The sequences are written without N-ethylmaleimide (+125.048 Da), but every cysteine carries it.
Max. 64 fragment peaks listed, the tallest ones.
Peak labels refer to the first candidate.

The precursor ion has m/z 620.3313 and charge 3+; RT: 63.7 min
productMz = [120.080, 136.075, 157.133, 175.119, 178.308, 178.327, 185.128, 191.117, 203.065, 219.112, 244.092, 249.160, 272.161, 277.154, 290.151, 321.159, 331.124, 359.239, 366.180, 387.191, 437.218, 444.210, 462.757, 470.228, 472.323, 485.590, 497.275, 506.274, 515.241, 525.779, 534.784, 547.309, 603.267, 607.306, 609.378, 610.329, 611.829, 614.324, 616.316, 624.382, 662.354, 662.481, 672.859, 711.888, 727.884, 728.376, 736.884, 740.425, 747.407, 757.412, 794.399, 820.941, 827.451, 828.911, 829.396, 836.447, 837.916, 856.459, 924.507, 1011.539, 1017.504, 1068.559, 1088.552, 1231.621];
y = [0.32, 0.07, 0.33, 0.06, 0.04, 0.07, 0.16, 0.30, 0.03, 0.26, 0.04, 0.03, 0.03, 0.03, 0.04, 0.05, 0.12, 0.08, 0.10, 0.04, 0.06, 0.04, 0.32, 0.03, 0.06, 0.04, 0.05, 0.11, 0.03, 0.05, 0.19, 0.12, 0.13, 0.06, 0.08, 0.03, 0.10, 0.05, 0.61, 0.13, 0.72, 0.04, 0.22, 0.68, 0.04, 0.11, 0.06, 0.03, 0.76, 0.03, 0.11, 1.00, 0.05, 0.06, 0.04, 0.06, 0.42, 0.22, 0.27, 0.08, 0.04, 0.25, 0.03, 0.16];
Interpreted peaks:
| m/z | ion |
|---|---|
| 175.119 | y1 |
| 624.382 | y6 |
| 547.309 | y10^2+ |
| 611.829 | y11^2+ |
| 662.354 | y12^2+ |
| 711.888 | y13^2+ |
| 747.407 | y14^2+ |
| 820.941 | y15^2+ |
| 856.459 | y16^2+ |
| 219.112 | b2 |
| 366.180 | b3 |
| 437.218 | b4 |
| 191.117 | a2 |
| 614.324 | p-H2O^3+ |
| 157.133 | internal AL-CO |
| 185.128 | internal AL |
| 272.161 | internal AVT |
| 290.151 | internal AFA |
| 120.080 | F immonium |
Candidate: FAFAVTETRPDAPALPR, 0.99
Elemental formula: C85H131N23O24
Precursor error: -0.9 ppm
Share of listed intensity explained: 55%
Bonds covered: 9 of 16
Organism: Rhodotorula toruloides
Termini: one end was not made by the enzyme
Order not shown by the fragments: T8-D11, A12-P16

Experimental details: The study covers Yarrowia lipolytica and Rhodotorula toruloides. Recorded for this sample: strain: IFO0880; material: cells; method: label-free data-dependent acquisition, Orbitrap Fusion Lumos. Protein digestion was performed with trypsin. Fragmentation was carried out by HCD.